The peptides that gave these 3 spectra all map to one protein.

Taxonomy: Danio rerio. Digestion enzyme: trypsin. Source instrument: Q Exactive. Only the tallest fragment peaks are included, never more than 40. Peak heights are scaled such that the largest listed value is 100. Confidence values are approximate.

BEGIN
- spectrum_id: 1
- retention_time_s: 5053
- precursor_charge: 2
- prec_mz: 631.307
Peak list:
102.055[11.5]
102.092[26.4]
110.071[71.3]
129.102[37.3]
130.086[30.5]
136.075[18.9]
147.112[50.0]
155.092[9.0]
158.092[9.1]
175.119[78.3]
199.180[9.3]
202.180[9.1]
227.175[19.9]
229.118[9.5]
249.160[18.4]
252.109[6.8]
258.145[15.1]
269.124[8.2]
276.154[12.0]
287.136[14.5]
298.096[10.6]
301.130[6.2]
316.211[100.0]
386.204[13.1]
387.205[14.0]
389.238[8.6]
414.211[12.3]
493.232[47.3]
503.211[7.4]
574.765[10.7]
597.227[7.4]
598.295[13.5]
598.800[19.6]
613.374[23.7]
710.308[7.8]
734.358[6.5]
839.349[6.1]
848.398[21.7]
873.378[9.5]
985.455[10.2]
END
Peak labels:
147.112: y1 +K
276.154: y2 +E
389.238: y3 +I
734.358: y6 +ESE
848.398: y7 +N
985.455: y8 +H
493.232: y8^2
574.765: y9^2 +Y
414.211: b3 +LYH
873.378: b7
129.102: y1-H2O
130.086: y1-NH3
258.145: y2-H2O
249.160: a2
252.109: HN internal
301.130: YH internal
102.055: immonium E
110.071: immonium H
136.075: immonium Y
Peptide call: LYHNESEIEK (very strong, 99%)

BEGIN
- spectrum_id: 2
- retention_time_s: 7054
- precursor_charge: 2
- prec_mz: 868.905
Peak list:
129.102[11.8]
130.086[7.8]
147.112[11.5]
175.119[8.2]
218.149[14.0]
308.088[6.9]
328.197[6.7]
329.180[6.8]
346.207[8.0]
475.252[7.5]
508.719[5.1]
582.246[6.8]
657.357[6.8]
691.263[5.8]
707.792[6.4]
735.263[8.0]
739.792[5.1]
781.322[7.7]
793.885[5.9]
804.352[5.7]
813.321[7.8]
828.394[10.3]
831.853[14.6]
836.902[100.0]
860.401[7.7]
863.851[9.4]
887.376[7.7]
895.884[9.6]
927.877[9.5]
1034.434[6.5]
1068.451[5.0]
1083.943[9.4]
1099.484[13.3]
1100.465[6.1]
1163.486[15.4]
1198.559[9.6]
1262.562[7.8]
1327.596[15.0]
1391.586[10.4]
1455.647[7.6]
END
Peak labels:
147.112: y1 +K
218.149: y2 +A
346.207: y3 +Q
475.252: y4 +E
691.263: b5
804.352: b6 +L
1034.434: b8 +TE
1163.486: b9 +E
582.246: b9^2
1262.562: b10 +V
1391.586: b11 +E
129.102: y1-H2O
130.086: y1-NH3
328.197: y3-H2O
329.180: y3-NH3
508.719: b8-H2O^2
1099.484: b9-CH4SO
1198.559: b10-CH4SO
1327.596: b11-CH4SO
1455.647: b12-CH4SO
836.902: parent-CH4SO^2
Peptide call: RM[Oxidation]EEELTEEVEQAK (very strong, 99%)

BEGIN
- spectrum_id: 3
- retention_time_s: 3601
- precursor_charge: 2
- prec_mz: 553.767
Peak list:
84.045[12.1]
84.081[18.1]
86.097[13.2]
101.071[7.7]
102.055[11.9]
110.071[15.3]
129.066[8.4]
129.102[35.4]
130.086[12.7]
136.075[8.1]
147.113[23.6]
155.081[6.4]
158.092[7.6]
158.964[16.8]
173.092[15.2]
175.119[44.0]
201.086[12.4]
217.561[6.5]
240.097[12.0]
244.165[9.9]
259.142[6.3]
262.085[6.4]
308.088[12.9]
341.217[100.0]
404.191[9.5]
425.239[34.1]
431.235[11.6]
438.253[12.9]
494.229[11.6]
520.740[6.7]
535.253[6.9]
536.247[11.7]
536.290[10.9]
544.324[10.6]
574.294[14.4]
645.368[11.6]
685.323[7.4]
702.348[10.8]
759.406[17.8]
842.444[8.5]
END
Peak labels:
175.119: y1 +R
431.235: y3 +QQ
544.324: y4 +L
645.368: y5 +T
759.406: y6 +N
201.086: b2 +AE
158.092: y1-NH3
842.444: y7-CH4SO
173.092: a2
84.045: immonium E-H2O
86.097: immonium L/I
101.071: immonium Q
102.055: immonium E
Peptide call: AEM[Oxidation]NTLQQR (very strong, 99%)

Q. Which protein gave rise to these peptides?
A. Structural maintenance of chromosomes protein (smc1al, Q6DRM9).

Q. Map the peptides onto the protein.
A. LYHNESEIEK (228-237), RMEEELTEEVEQAK (454-467), AEMNTLQQR (1002-1010).

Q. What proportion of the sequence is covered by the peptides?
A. Residue count: 33 covered of 1233 total (3%).